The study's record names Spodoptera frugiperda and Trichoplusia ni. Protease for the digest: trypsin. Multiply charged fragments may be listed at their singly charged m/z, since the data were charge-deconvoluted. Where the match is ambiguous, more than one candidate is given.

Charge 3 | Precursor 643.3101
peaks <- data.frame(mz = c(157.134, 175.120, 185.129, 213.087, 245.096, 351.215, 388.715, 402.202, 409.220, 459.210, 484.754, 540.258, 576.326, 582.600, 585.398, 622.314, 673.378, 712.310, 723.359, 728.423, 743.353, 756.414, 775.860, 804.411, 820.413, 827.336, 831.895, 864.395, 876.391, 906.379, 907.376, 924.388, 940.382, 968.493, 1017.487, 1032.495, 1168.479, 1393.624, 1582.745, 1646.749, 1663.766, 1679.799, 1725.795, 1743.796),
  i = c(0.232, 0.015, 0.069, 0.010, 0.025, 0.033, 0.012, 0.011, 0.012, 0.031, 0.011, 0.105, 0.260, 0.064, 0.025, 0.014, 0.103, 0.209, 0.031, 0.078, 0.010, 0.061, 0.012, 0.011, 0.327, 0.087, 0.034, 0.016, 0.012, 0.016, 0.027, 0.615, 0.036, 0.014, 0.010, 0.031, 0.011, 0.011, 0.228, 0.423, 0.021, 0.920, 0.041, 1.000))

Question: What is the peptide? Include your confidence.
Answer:
* ALPPRPQPM[Oxidation]PN[Deamidated]GDMFSR - very likely, 90%
* ALPPRPQP[Oxidation]MPN[Deamidated]GDMFSR - long shot, 5%

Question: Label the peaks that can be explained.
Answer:
175.12: y1
409.22: y3
540.26: y4
712.31: y6
827.34: y7
924.39: y8
1168.48: y10
1646.75: y14
1743.80: y15
185.13: b2
906.38: y8-H2O
1582.75: y14-CH4SO
1679.80: y15-CH4SO
1725.80: y15-H2O
157.13: a2
213.09: internal PN[Deamidated]
245.10: internal PM[Oxidation]
351.22: internal PPR
576.33: internal PPRPQ
673.38: internal PPRPQP
723.36: internal PRPQPM[Oxidation]

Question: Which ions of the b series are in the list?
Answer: b2.

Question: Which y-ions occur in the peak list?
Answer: y1, y3, y4, y6, y7, y8, y10, y14 and y15.

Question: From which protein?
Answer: RNA-binding protein 4.1-like isoform X1 (LOC113504925, A0A7E5WR67, Trichoplusia ni), residues 236 to 252.

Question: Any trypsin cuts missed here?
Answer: Missed cleavages: none.